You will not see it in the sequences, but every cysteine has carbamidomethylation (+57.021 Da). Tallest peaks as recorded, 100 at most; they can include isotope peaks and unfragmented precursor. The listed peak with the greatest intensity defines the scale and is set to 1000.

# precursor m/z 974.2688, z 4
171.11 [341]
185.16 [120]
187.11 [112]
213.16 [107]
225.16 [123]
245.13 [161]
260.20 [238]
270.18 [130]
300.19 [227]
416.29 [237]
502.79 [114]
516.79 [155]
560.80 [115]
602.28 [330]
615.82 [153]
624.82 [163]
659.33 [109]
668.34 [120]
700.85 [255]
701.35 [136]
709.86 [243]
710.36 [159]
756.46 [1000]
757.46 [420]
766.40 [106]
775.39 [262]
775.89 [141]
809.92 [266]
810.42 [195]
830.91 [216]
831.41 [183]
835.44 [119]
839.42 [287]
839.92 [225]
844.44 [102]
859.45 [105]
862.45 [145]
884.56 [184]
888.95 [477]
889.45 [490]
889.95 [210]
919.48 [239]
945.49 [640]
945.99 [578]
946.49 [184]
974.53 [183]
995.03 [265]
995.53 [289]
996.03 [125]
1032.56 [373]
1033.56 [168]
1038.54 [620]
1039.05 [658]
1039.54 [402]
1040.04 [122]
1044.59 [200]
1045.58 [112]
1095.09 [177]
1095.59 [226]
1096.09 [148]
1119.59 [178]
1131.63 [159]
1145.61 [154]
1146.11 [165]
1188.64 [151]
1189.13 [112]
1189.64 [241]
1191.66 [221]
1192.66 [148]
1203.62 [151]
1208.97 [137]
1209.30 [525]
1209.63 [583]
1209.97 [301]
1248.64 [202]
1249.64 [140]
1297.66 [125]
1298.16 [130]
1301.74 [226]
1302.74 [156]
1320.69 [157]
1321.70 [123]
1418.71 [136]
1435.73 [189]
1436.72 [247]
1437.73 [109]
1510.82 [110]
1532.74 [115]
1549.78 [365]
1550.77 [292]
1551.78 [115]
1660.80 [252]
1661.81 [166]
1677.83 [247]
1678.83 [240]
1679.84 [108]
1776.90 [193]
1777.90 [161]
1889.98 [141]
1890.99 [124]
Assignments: 260.20 = y2; 416.29 = y4; 756.46 = y8; 884.56 = y9; 1044.59 = y10; 1191.66 = y11; 1320.69 = y12; 1435.73 = y13; 1549.78 = y14; 775.39 = y14^2; 1677.83 = y15; 839.42 = y15^2; 1776.90 = y16; 888.95 = y16^2; 1889.98 = y17; 945.49 = y17^2; 995.03 = y18^2; 1038.54 = y19^2; 1095.09 = y20^2; 1145.61 = y21^2; 1189.13 = y22^2; 1208.97 = y33^3; 945.99 = y35^4; 171.11 = b2; 270.18 = b3; 1131.63 = b10; 1188.64 = b11; 1301.74 = b12; 1418.71 = y13-NH3; 709.86 = y13-NH3^2; 1532.74 = y14-NH3; 1660.80 = y15-NH3; 830.91 = y15-NH3^2; 844.44 = b16-H2O^2; 185.16 = int VL-CO; 187.11 = int SV; 213.16 = int VL; 245.13 = int PF; 300.19 = int LSV; 710.36 = y13-NH3^2 isotope; 757.46 = y8 isotope; 775.89 = y14^2 isotope; 831.41 = y15-NH3^2 isotope; 839.92 = y15^2 isotope; 889.45 = y16^2 isotope; 889.95 = y16^2 2nd isotope; 995.53 = y18^2 isotope; 996.03 = y18^2 2nd isotope; 1039.05 = y19^2 isotope; 1039.54 = y19^2 2nd isotope; 1040.04 = y19^2 3rd isotope; 1045.58 = y10 isotope; 1095.59 = y20^2 isotope; 1096.09 = y20^2 2nd isotope; 1146.11 = y21^2 isotope; 1192.66 = y11 isotope; 1209.30 = y33^3 isotope; 1209.63 = y33^3 2nd isotope; 1209.97 = y33^3 3rd isotope; 1302.74 = b12 isotope; 1321.70 = y12 isotope; 1436.72 = y13 isotope; 1437.73 = y13 2nd isotope; 1550.77 = y14 isotope; 1551.78 = y14 2nd isotope; 1661.81 = y15-NH3 isotope; 1678.83 = y15 isotope; 1679.84 = y15 2nd isotope; 1777.90 = y16 isotope; 1890.99 = y17 isotope
Peptide candidates:
1. IGVPFIRQGYGLSESTLSVLVQNDEFCKPGSVGVLK (very strong, 99%)
PTMs: only the fixed ones | Molecular formula: C175H281N45O53S | Theoretical neutral mass: 3893.0397 Da | Intensity explained: 77% | Protein: Luciferin 4-monooxygenase (Dmel\CG6178, Q9VCC6) | Residues: 330-365 | Species: Drosophila melanogaster

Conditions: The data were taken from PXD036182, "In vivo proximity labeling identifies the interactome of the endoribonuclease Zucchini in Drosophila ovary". Taxon: Drosophila melanogaster. Conditions of this sample: material: ovary; genotype: transgenic Zucchini-TurboID; treatment: bait: Zucchini-TurboID; extract: streptavidin-enriched biotinylated peptides. Proteins were digested with trypsin. Tandem mass spectra were obtained on Orbitrap Eclipse by means of HCD fragmentation.